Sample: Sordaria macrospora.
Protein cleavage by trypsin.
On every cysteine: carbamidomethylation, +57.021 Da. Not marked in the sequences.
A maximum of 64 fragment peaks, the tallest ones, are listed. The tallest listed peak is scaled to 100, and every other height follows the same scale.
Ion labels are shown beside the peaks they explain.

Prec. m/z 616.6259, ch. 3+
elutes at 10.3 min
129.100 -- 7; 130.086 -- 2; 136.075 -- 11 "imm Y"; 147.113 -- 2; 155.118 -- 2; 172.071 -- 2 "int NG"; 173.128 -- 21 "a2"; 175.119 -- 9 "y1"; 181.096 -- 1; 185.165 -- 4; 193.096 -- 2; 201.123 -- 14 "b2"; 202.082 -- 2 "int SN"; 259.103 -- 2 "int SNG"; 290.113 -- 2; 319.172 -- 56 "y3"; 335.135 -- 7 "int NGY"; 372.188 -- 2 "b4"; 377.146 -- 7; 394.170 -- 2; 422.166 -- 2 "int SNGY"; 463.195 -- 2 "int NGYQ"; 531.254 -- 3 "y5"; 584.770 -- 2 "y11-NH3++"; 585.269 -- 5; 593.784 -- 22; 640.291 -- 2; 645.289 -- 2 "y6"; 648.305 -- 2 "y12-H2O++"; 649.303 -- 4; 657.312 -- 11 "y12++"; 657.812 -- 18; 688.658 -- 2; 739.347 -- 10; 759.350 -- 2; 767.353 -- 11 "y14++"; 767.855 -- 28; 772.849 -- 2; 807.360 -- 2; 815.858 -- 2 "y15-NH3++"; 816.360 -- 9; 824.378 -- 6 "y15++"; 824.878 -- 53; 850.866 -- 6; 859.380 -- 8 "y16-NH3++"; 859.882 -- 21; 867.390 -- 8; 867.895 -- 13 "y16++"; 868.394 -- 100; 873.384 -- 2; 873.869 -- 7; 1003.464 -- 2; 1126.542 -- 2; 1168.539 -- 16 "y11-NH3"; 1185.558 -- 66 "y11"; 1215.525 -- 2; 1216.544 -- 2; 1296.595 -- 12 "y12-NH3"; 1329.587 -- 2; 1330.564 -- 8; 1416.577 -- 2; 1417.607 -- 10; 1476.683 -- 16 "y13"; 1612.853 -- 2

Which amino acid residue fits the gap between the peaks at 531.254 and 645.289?
The spacing of 114.035 matches asparagine (N), whose residue mass is 114.043.

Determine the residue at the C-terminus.
The residue is arginine (R).

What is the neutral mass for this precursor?
(m/z − 1.00728) × 3 = 1846.856 Da.

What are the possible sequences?
1. ISNGYQPSAERNPDGSR	99%

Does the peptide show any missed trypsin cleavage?
Yes: after R11 (1 in all).